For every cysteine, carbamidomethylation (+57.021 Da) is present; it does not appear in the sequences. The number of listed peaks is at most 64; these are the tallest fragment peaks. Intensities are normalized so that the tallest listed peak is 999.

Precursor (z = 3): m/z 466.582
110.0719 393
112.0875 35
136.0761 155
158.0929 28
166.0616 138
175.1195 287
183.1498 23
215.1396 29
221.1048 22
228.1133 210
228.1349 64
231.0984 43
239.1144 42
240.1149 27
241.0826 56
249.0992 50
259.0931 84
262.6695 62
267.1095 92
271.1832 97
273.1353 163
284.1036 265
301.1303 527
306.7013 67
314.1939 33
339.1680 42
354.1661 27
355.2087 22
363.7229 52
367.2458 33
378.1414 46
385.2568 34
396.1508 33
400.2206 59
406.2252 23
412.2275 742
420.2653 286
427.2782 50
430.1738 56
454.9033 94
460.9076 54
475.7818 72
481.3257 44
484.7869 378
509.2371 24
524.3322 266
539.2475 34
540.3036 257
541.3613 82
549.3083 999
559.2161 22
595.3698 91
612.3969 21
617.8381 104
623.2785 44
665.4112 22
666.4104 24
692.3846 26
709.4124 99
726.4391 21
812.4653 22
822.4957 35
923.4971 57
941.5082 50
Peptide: YHEELNAPIRR
Posterior probability: 0.99
Alternatives: nothing close
Mods: none; Molecular formula: C61H96N20O18; Bonds covered: 8 of 10; Source protein: Splicing factor C9orf78 (C9orf78, Q9NZ63); Residues: 228-238; Species: Homo sapiens
Fragment ions: 549.3083 y9 2+ | 412.2275 y10 3+ | 301.1303 b2 | 110.0719 imm. H | 484.7869 y8 2+ | 175.1195 y1 | 420.2653 y7 2+ | 524.3322 y4-NH3 | 540.3036 y9-H2O 2+ | 273.1353 a2 | 136.0761 imm. Y | 617.8381 y10 2+ | 709.4124 y6-NH3 | 271.1832 y4 2+ | 267.1095 internal HE | 595.3698 y5-NH3 | 259.0931 internal EE | 541.3613 y4 | 475.7818 y8-H2O 2+ | 306.7013 y5 2+ | 228.1349 internal LN | 262.6695 y4-NH3 2+ | 430.1738 b3 | 241.0826 internal EE-H2O | 460.9076 p-NH3 3+ | 363.7229 y6 2+ | 427.2782 y3-NH3 | 249.0992 internal HE-H2O | 378.1414 internal HEE-H2O | 231.0984 internal EE-CO | 239.1144 internal HE-CO | 822.4957 y7-NH3 | 112.0875 imm. R-NH3 | 314.1939 y2-NH3 | 396.1508 internal HEE | 367.2458 internal PIR | 158.0929 y1-NH3 | 509.2371 internal HEEL | 559.2161 b4 | 355.2087 y6-NH3 2+ | 726.4391 y6 | 612.3969 y5

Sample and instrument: Sample organism: Homo sapiens. The spectra were recorded with HCD fragmentation.